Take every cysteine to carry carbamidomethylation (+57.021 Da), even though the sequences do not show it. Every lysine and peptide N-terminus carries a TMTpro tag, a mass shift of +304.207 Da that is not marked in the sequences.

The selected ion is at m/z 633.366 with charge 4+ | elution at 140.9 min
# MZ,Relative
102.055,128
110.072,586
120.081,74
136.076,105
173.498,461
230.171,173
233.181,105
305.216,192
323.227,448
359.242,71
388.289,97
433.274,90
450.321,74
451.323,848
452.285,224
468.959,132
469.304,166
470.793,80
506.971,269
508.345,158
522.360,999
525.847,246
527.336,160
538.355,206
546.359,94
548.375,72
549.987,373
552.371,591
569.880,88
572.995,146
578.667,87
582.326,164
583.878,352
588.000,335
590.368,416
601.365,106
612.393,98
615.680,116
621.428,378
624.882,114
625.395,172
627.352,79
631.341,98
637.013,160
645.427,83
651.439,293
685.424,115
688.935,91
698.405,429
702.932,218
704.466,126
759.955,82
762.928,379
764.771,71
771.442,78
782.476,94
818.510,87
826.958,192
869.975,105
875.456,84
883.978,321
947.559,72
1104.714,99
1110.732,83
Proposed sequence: AKEIESEEQNLVTK
P(correct): 90%
PTMs: only the fixed ones | Molecular formula: C92[13C]21H191N21[15N]6O36 | Calculated monoisotopic mass: 2529.4472 Da | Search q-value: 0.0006 | Source protein: Delta(14)-sterol reductase LBR (Lbr, Q3U9G9) | Protein positions: 187-200 | Measured neutral mass: 2529.435 Da
Assignments:
imm E 102.055
whole tag 305.216
y1 451.323
b3++ 469.304
b4++ 525.847
y2 552.371
b5++ 590.368
b6-H2O++ 624.882
y3 651.439
b7++ 698.405
b8++ 762.928
b9++ 826.958
b10++ 883.978

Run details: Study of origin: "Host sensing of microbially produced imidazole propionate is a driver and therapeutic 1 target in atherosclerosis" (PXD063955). Material from Mus musculus was analysed. The peptides come from proteins digested with trypsin. Instrument = Orbitrap Fusion; fragmentation = HCD.